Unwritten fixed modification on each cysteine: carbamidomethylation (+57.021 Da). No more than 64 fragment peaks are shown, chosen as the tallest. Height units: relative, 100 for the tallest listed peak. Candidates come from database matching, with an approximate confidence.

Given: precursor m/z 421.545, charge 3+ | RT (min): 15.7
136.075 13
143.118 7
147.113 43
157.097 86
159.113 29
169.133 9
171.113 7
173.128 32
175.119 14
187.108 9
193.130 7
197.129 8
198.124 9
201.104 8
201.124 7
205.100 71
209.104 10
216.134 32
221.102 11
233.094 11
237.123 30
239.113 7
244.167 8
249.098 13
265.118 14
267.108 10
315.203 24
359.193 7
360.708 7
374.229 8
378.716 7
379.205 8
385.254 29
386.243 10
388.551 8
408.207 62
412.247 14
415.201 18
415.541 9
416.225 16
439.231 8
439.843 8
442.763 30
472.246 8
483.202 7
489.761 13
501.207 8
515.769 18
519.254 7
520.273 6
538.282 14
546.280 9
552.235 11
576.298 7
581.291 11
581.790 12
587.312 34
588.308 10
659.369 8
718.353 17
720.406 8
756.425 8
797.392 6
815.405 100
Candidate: TMSKPMGGSAPAK, 99%
Molecular formula: C52H91N15O17S2 | Calculated mass: 1261.6159 Da | Intensity explained: 40% | Cleavages seen: 8 of 12 | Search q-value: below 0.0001
Marked peaks: 147.113: y1+ | 201.124: y2-NH3+ | 205.100: a2+ | 233.094: b2+ | 315.203: y3+ | 386.243: y4+ | 408.207: y9++ | 415.541: prec-H2O+++ | 501.207: internal PMGGSA | 515.769: y11++ | 581.291: y12++ | 581.790: y12++ 13C | 587.312: y7+ | 718.353: y8+ | 797.392: y9-H2O+ | 815.405: y9+

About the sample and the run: The analysed material came from Cricetulus griseus. Experimental condition: strain: CHO-K1 (monoclonal antibody producing); material: cells; medium: SFM-II; treatment: temperature shift to 31 °C. Enzyme used for proteolysis: trypsin. Spectra from Orbitrap Eclipse, fragmentation method HCD.